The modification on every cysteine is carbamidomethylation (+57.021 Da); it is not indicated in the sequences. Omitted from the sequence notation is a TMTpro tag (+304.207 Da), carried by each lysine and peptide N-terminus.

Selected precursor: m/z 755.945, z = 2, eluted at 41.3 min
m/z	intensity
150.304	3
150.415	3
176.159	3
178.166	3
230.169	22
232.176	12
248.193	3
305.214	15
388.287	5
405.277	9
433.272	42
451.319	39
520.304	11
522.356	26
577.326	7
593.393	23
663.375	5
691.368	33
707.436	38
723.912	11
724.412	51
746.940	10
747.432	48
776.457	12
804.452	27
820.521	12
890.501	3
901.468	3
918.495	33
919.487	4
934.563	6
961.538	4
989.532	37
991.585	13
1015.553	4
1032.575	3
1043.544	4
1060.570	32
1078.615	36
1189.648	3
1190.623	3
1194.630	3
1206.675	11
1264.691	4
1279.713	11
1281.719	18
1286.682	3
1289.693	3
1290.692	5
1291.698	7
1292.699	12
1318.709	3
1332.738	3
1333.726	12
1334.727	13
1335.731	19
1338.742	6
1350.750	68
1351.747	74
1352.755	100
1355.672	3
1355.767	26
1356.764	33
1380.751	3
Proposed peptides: {"QSGNINAAK": "almost certain"}
Mods: only the fixed ones | Monoisotopic mass: 1509.8760 Da | Share of listed intensity explained: 48% | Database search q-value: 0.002 | From protein: T-complex protein 1 subunit gamma (CCT3, P49368)
Matched peaks:
mz,ion
305.214,tag ion
405.277,a1
433.272,b1
451.319,y1
520.304,b2
522.356,y2
577.326,b3
593.393,y3
663.375,a4
691.368,b4
707.436,y4
746.940,prec-H2O^2
747.432,prec-NH3^2
776.457,a5
804.452,b5
820.521,y5
890.501,a6
901.468,b6-NH3
918.495,b6
934.563,y6
961.538,a7
989.532,b7
991.585,y7
1032.575,a8
1043.544,b8-NH3
1060.570,b8
1078.615,y8

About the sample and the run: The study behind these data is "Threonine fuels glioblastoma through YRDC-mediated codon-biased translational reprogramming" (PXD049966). Sample species: Homo sapiens. Experimental condition: strain: GSC456; material: glioblastoma stem cells; health: glioblastoma; fraction: 04. Proteins were cut into peptides with trypsin. For these measurements the instrument was Orbitrap Fusion Lumos and fragmentation was done by HCD.